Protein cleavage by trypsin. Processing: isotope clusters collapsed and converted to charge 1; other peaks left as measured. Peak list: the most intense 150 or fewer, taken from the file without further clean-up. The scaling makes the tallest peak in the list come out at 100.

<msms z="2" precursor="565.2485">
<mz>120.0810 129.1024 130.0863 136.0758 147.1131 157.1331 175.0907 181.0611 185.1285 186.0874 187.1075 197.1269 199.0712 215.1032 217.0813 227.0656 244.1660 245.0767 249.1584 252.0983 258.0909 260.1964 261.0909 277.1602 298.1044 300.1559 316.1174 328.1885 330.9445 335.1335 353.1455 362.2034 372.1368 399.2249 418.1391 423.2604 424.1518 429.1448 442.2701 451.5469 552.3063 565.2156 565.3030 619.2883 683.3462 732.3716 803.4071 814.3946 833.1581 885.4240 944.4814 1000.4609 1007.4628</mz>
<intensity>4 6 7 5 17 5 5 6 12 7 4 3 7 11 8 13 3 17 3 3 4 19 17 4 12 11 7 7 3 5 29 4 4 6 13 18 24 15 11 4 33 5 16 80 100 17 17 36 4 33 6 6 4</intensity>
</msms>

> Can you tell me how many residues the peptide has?
9 residues long.

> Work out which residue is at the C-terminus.
K (lysine).

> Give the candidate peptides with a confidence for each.
EDAMMEYLK
Confidence in the match: very strong

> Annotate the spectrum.
683.3462 -> y5, 814.3946 -> y6, 552.3063 -> y4, 885.4240 -> y7, 424.1518 -> int MEY, 260.1964 -> y2, 423.2604 -> y3, 261.0909 -> int ME, 147.1131 -> y1, 245.0767 -> b2, 429.1448 -> b4-H2O, 227.0656 -> b2-H2O, 298.1044 -> b3-H2O, 217.0813 -> a2, 130.0863 -> y1-NH3, 316.1174 -> b3, 129.1024 -> y1-H2O, 1000.4609 -> y8, 136.0758 -> Imm-Y

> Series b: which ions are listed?
b2 and b3.

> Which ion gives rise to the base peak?
m/z 683.3462 is assigned as y5, that is, the last 5 residues (MEYLK), charge 1+.